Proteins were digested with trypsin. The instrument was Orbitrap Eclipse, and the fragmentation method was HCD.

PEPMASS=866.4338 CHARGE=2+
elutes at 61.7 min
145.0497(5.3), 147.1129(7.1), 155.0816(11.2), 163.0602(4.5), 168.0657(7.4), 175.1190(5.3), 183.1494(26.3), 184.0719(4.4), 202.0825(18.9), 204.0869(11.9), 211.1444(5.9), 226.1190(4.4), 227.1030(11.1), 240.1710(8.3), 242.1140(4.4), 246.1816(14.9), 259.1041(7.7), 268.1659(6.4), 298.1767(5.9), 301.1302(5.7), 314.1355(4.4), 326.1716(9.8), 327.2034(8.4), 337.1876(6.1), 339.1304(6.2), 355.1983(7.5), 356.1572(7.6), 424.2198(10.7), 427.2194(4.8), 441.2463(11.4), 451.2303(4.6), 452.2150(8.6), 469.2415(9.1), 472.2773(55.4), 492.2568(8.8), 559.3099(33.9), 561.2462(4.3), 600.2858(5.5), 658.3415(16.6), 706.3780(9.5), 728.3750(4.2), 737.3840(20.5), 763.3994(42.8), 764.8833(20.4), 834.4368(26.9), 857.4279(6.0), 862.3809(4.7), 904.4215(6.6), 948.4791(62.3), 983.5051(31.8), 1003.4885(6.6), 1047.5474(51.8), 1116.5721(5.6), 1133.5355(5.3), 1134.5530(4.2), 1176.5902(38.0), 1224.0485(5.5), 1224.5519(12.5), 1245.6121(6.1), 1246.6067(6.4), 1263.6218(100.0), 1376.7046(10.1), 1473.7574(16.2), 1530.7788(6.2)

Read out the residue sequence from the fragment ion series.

The neutral mass calculated from the precursor m/z 866.4338 and charge 2+ is 1730.853 Da.

y ladder as read from the C-terminus, with water plus a proton (19.018) as the base:
y1 147.1129: +128.0951 = K
y2 246.1816: +99.0687 = V
y4 472.2773: +226.0957 = a gap consistent with E + P
y5 559.3099: +87.0326 = S
y6 706.3780: +147.0681 = F
y7 763.3994: +57.0214 = G
y8 834.4368: +71.0374 = A
y9 948.4791: +114.0423 = N
y10 1047.5474: +99.0683 = V
y11 1176.5902: +129.0428 = E
y12 1263.6218: +87.0316 = S
y13 1376.7046: +113.0828 = L/I
y14 1473.7574: +97.0528 = P
y15 1530.7788: +57.0214 = G
Going from the last y ion to the whole peptide (MH+): 201.08 = a gap consistent with N + S

The b-ion series, read from the N-terminus, with a start of 1.007 (one proton):
b2 202.0825: +201.0752 = a gap consistent with N + S
b3 259.1041: +57.0216 = G
b4 356.1572: +97.0531 = P
b5 469.2415: +113.0843 = L/I

Reading, N- to C-terminus: [gap 201.0752]GPLSEVNAGFS[gap 226.0957]VK (unresolved stretches are given as masses). I and L are not distinguished.

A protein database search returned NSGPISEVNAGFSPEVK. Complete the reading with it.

NS accounts for the 201.0752 gap (calc. 201.075).
PE accounts for the 226.0957 gap (calc. 226.095).
Whole peptide: calculated 1730.848 Da, measured 1730.853.

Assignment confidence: high, 99%
Peak annotations:
147.1129,y1
246.1816,y2
472.2773,y4
559.3099,y5
706.3780,y6
763.3994,y7
834.4368,y8
948.4791,y9
1047.5474,y10
1176.5902,y11
1263.6218,y12
1376.7046,y13
1473.7574,y14
737.3840,y14++
1530.7788,y15
202.0825,b2
259.1041,b3
356.1572,b4
469.2415,b5
1245.6121,y12-H2O
1246.6067,y12-NH3
728.3750,y14-H2O++
184.0719,b2-H2O
339.1304,b4-NH3
451.2303,b5-H2O
452.2150,b5-NH3
441.2463,a5
857.4279,prec-H2O++
155.0816,int. GP
183.1494,int. PI-CO
211.1444,int. PI
227.1030,int. PE
242.1140,int. SGP
268.1659,int. GPI
298.1767,int. PIS
314.1355,int. SPE
326.1716,int. PEV
355.1983,int. SGPI
427.2194,int. PISE